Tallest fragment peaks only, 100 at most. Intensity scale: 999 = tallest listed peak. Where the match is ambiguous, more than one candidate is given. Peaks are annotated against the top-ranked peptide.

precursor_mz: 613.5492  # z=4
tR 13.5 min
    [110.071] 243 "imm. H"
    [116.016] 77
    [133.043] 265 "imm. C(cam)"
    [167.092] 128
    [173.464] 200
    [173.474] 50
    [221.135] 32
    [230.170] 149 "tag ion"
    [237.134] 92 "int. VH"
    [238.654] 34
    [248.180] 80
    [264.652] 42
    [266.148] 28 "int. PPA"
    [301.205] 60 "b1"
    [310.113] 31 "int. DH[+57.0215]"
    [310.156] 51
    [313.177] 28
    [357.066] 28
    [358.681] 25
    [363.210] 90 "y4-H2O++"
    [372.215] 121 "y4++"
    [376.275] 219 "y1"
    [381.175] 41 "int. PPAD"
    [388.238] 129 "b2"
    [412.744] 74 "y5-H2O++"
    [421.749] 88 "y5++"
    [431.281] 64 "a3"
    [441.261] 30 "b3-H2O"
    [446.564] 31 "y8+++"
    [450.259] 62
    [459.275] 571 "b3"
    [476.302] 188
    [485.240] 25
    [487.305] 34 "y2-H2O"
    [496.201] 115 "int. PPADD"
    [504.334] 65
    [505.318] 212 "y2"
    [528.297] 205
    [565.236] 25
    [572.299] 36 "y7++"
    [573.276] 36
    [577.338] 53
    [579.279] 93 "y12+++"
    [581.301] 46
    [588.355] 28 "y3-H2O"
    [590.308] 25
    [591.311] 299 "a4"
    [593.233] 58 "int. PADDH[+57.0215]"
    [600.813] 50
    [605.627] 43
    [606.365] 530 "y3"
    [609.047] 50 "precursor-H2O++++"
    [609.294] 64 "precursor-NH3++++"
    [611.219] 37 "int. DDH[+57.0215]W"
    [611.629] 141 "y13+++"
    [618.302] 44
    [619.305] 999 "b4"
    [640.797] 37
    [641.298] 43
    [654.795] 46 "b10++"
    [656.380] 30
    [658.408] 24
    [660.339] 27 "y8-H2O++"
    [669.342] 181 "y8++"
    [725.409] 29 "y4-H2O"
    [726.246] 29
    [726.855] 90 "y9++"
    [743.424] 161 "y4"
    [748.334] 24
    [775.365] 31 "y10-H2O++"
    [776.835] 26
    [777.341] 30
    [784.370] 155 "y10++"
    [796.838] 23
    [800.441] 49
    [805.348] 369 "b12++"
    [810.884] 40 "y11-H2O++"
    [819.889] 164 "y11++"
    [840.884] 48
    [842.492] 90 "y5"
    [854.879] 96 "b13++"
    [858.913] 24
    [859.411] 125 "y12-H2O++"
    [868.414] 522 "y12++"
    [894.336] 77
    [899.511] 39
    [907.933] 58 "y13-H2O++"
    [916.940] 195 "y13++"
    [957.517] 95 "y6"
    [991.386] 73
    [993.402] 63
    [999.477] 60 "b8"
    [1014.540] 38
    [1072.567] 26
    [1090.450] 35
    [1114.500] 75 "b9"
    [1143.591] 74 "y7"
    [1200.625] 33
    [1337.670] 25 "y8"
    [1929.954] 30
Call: [+229.1629]-ASAC[+57.0215]PPADDH[+57.0215]WDVHTEK[+229.1629], fairly confident
Modified residues: a TMT 6/10/11-plex tag on the N-terminus, carbamidomethylation on C4, carbamidomethylation on H10 and a TMT 6/10/11-plex tag on K17
Monoisotopic mass: 2450.1691 Da
Error: -0.6 ppm
Intensity explained: 76%
Bond coverage: 16 of 16
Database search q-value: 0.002
Protein match: 1,3-beta-glucanosyltransferase (CTHT_0035460, G0S6S8)
Residues: 354-370
Residues the ladder does not order: none

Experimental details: Sample source (organism): Thermochaetoides thermophila. Sample conditions: strain: CGMCC 3.17990; material: mycelium; medium: CCM medium; time: 3 days growth; temperature: 30, 50 and 55 °C mixed in one TMT set; fraction: 4. The proteins had been digested by trypsin. Fragmentation: HCD; instrument: Q Exactive Plus.